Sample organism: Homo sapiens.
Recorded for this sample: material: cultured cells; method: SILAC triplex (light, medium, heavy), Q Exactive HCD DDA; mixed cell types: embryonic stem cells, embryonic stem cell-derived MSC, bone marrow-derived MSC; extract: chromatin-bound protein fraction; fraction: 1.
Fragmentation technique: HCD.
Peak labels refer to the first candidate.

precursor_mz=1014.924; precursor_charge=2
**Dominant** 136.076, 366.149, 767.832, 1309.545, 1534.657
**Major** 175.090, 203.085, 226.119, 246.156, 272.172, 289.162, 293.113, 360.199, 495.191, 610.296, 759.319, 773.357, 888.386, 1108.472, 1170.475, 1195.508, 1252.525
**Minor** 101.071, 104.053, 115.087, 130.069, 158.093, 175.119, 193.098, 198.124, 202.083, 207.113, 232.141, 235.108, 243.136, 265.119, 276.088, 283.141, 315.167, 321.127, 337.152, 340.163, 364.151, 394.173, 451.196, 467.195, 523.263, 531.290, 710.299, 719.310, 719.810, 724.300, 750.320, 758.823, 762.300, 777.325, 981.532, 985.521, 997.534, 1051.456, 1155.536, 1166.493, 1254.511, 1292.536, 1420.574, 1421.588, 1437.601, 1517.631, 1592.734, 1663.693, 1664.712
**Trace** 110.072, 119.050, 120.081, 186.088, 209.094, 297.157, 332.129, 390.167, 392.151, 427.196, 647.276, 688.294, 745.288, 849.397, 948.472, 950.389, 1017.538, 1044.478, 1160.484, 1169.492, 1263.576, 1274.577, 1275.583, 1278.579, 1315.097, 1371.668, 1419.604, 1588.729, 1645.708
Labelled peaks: y1 at 175.119, y2 at 232.141, y3 at 289.162, y4 at 360.199, y5 at 523.263, y6 at 610.296, y7 at 773.357, y8 at 888.386, y9 at 1051.456, y10 at 1108.472, y11 at 1195.508, y12 at 1252.525, y13 at 1309.545, y14 at 1437.601, y14++ at 719.310, y15 at 1534.657, y15++ at 767.832, y16 at 1663.693, b2 at 203.085, b3 at 366.149, b4 at 495.191, b7 at 777.325, y1-NH3 at 158.093, y14-H2O at 1419.604, y14-NH3 at 1420.574, y14-H2O++ at 710.299, y15-NH3 at 1517.631, y15-H2O++ at 758.823, b7-H2O at 759.319, a2 at 175.090, a4 at 467.195, internal QG at 186.088, internal PQ-CO at 198.124, internal GGS at 202.083, internal AY-CO at 207.113, internal PQ at 226.119, internal AY at 235.108, internal YE-CO at 265.119, internal PQG at 283.141, internal YE at 293.113, internal PQGG at 340.163, internal AYE at 364.151, internal YEP at 390.167, internal PQGGS at 427.196, imm(Q) at 101.071, imm(M) at 104.053, imm(Y) at 136.076, y14++ iso1 at 719.810, y14-NH3 iso1 at 1421.588
Shortlist:
- MAYEPQGGSGYDYSYAGGR (prob. 99%)
Modified residues: none; Calculated mass: 2027.8320 Da; Taxon: Homo sapiens; Neutral mass: 2027.833 Da